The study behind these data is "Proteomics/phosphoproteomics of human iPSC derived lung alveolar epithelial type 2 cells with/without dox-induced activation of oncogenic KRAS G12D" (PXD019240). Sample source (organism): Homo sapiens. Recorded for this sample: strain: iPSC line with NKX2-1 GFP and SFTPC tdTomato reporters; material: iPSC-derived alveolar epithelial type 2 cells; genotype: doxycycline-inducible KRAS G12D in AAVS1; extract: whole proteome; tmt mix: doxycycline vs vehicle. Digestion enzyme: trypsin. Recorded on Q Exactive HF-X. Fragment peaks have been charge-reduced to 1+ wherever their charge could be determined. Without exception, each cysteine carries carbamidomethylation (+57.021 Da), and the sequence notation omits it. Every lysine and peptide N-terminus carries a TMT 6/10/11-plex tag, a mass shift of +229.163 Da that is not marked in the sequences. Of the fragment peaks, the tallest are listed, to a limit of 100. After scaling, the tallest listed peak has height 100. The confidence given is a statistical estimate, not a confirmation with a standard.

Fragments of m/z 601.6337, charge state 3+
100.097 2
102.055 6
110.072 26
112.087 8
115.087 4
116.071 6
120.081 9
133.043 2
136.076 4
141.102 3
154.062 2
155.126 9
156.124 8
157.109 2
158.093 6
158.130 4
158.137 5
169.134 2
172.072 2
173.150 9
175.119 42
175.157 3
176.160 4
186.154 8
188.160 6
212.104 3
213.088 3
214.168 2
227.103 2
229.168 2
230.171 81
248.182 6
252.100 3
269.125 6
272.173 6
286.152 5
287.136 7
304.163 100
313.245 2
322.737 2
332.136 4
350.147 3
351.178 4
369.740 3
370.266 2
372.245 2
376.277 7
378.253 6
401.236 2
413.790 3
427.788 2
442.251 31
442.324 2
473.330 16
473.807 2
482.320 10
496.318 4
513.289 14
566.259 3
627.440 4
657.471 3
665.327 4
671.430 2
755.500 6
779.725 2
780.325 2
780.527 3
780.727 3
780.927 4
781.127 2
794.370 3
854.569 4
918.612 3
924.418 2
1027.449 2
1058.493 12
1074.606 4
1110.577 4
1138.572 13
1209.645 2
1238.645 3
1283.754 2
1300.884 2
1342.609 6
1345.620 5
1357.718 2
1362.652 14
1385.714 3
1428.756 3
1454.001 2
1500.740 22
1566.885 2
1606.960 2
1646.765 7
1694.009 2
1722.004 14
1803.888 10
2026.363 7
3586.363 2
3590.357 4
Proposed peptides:
1) PDAPNREEVFDER (confidence 99%)
Modifications: only the fixed ones
Chemical formula: C74[13C]4H120N21[15N]O27
Calculated monoisotopic mass: 1801.8798 Da
Intensity explained: 46%
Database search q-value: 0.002
Protein: Vinculin (VCL, P18206)
Residues: 617-629
Peptide ends: one end was not made by the enzyme
Order not shown by the fragments: P1-D2, P4-E7, F10-D11
Ions assigned: 102.055: imm(E); 112.087: imm(R-NH3); 120.081: imm(F); 157.109: y1-H2O; 158.093: y1-NH3; 175.119: y1; 230.171: intact tag; 286.152: y2-H2O; 287.136: y2-NH3; 304.163: y2; 442.251: b2; 513.289: b3; 566.259: y4; 665.327: y5; 794.370: y6; 1110.577: a8; 1138.572: b8